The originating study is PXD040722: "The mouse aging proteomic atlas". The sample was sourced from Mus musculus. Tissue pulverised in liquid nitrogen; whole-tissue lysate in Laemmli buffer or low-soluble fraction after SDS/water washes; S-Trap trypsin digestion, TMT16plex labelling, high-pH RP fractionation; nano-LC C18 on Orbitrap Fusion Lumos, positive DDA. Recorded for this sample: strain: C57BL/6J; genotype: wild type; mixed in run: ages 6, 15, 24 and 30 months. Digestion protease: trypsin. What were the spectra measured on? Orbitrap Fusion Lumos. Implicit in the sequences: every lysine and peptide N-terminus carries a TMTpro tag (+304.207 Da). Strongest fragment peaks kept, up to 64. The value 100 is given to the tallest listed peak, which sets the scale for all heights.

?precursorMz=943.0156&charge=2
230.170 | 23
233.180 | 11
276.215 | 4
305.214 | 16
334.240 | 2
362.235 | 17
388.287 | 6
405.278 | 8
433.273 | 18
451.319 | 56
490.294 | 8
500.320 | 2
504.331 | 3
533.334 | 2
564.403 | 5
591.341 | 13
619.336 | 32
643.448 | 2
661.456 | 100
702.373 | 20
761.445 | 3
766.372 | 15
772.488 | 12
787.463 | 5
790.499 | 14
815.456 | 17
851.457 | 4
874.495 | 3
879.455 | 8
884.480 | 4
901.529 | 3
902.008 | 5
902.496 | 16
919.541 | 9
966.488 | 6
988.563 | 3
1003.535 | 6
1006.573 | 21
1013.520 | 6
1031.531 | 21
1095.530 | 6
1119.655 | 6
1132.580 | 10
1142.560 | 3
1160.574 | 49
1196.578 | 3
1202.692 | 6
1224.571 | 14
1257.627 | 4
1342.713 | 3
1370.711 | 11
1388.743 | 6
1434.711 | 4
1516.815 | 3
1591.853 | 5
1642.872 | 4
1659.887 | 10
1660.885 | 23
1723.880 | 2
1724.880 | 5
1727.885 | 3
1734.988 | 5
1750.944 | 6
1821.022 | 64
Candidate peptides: {"GAGEM(ox)LSEEPLK": 0.99}
Modifications: oxidation on M5
Molecular formula: C69[13C]14H139N15[15N]4O27S
Mass error: +0.4 ppm
Residues whose order the peaks leave open: none
Fragment assignments:
230.170 | 23 [n/a]
233.180 | 11 [n/a]
276.215 | 4 [n/a]
305.214 | 16 [whole tag]
334.240 | 2 [a1]
362.235 | 17 [b1]
388.287 | 6 [n/a]
405.278 | 8 [a2]
433.273 | 18 [b2]
451.319 | 56 [y1]
490.294 | 8 [b3]
500.320 | 2 [n/a]
504.331 | 3 [n/a]
533.334 | 2 [n/a]
564.403 | 5 [y2]
591.341 | 13 [a4]
619.336 | 32 [b4]
643.448 | 2 [y3-H2O]
661.456 | 100 [y3]
702.373 | 20 [b5-CH4SO]
761.445 | 3 [n/a]
766.372 | 15 [b5]
772.488 | 12 [y4-H2O]
787.463 | 5 [n/a]
790.499 | 14 [y4]
815.456 | 17 [b6-CH4SO]
851.457 | 4 [a6]
874.495 | 3 [n/a]
879.455 | 8 [b6]
884.480 | 4 [n/a]
901.529 | 3 [y5-H2O]
902.008 | 5 [n/a]
902.496 | 16 [b7-CH4SO]
919.541 | 9 [y5]
966.488 | 6 [b7]
988.563 | 3 [y6-H2O]
1003.535 | 6 [n/a]
1006.573 | 21 [y6]
1013.520 | 6 [n/a]
1031.531 | 21 [b8-CH4SO]
1095.530 | 6 [b8]
1119.655 | 6 [y7]
1132.580 | 10 [n/a]
1142.560 | 3 [n/a]
1160.574 | 49 [b9-CH4SO]
1196.578 | 3 [a9]
1202.692 | 6 [y8-CH4SO]
1224.571 | 14 [b9]
1257.627 | 4 [b10-CH4SO]
1342.713 | 3 [n/a]
1370.711 | 11 [b11-CH4SO]
1388.743 | 6 [n/a]
1434.711 | 4 [b11]
1516.815 | 3 [n/a]
1591.853 | 5 [n/a]
1642.872 | 4 [n/a]
1659.887 | 10 [n/a]
1660.885 | 23 [n/a]
1723.880 | 2 [n/a]
1724.880 | 5 [n/a]
1727.885 | 3 [n/a]
1734.988 | 5 [n/a]
1750.944 | 6 [n/a]
1821.022 | 64 [n/a]